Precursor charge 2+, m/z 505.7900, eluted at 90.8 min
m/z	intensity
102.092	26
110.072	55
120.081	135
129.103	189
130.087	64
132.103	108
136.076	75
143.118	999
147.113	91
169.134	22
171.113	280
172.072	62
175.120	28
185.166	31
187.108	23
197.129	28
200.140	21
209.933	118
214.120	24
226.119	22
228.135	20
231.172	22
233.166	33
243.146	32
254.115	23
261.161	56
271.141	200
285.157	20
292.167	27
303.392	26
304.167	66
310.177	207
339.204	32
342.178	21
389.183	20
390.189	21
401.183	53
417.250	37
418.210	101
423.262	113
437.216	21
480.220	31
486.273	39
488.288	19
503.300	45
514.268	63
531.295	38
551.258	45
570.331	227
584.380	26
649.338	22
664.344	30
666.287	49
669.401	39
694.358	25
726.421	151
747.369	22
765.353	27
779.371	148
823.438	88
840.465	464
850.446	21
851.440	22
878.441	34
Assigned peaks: 147.113: y1, 310.177: y2, 423.262: y3, 570.331: y4, 669.401: y5, 726.421: y6, 840.465: y7, 171.113: b2, 285.157: b3, 342.178: b4, 129.103: y1-H2O, 130.087: y1-NH3, 292.167: y2-H2O, 823.438: y7-NH3, 143.118: a2, 172.072: internal NG, 214.120: internal VN, 233.166: internal FL-CO, 261.161: internal FL, 271.141: internal VNG, 304.167: internal GVF, 417.250: internal GVFL, 418.210: internal NGVF, 120.081: Imm-F, 136.076: Imm-Y
Putative peptide: AVNGVFLYK (confidence 99%)
PTMs: none; Elemental formula: C49H75N11O12; Share of listed intensity explained: 72%; Bond coverage: 7 of 8; Species: Drosophila melanogaster; Measured neutral mass: 1009.565 Da

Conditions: The sample was sourced from Drosophila melanogaster. Enzymatic digestion was performed using trypsin. The spectra were recorded with HCD fragmentation.